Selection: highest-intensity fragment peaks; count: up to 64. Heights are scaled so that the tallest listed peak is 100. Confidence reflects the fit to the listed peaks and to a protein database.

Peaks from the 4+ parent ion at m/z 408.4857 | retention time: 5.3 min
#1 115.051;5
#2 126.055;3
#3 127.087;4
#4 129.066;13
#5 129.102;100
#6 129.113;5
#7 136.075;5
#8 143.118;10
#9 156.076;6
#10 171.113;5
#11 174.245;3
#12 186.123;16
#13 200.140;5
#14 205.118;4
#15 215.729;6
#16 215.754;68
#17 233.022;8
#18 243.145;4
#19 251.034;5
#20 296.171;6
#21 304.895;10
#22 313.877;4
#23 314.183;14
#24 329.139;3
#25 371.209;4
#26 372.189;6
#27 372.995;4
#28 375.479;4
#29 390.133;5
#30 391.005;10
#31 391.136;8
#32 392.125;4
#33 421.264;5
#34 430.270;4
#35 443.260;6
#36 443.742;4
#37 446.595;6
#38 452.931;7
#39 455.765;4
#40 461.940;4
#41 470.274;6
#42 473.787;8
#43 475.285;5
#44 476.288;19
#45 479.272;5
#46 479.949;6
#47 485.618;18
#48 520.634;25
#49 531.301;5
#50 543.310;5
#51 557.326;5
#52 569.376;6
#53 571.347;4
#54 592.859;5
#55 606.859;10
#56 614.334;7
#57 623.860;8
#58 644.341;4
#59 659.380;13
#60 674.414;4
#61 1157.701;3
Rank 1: AGGKAGKDSGKAKAKAVS, almost certain, 99%
PTMs: none
Formula: C68H123N23O23
Error: -1.5 ppm
Intensity explained: 23%
Backbone bonds with an ion: 11 of 17
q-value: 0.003
Neutral mass: 1629.914 Da
Residues the ladder does not order: G3-K4, G6-K7, G10-K11, A12-K13, K15-A16, V17-S18
Peak labels: 520.634 y_17+++, 314.183 b_4+, 659.380 y_14++, 129.066 b_2+, 473.787 y_10++, 623.860 y_13++, 614.334 b_14++, 372.189 int AGKD, 296.171 b_4-H2O+, 421.264 y_9-H2O++, 531.301 y_11++, 475.285 y_5+, 205.118 y_2+, 674.414 y_7+, 430.270 y_9++, 243.145 int GGK

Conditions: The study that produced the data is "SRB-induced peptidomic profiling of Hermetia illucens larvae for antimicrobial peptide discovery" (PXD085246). The sample material stems from Hermetia illucens. Conditions of this sample: material: whole larvae; time: fifth-instar larvae, 24 h after challenge; treatment: untreated control; extract: 8 M urea lysate, ultrafiltration filtrate (peptides). The spectra come from peptides that were not subjected to protease digestion. Acquired on Q Exactive HF-X with HCD.